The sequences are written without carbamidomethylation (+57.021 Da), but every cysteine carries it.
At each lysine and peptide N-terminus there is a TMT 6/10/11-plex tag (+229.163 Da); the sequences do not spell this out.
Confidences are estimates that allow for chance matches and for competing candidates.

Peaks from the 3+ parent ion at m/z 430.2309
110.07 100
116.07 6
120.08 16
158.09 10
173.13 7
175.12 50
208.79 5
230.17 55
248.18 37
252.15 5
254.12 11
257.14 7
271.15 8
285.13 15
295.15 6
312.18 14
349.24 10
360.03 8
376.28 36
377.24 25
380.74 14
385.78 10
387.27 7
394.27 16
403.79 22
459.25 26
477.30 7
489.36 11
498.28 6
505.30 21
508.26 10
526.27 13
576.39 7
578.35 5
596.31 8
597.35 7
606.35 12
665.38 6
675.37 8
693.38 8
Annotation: {"110.07": "imm H", "230.17": "tag ion", "175.12": "y1", "459.25": "y3", "377.24": "b1", "505.30": "b2", "120.08": "imm F", "285.13": "int. HF", "312.18": "y2", "606.35": "b3", "158.09": "y1-NH3", "349.24": "a1", "693.38": "b4", "596.31": "y4", "675.37": "b4-H2O", "257.14": "int. HF-CO", "477.30": "a2", "295.15": "y2-NH3", "665.38": "a4", "578.35": "a3"}
Proposed peptide: FQTSHFHR
Estimated probability: 99%
Modified residues: only the fixed ones | Precursor mass error: +2.6 ppm | Intensity explained: 62%

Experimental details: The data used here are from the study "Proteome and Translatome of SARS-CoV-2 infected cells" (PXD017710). Taxon: Homo sapiens. Conditions of this sample: run type: fraction series; material: cells; fraction: 8. Digestion protease: trypsin. The mass spectrometer used was Q Exactive HF, with HCD as the fragmentation method.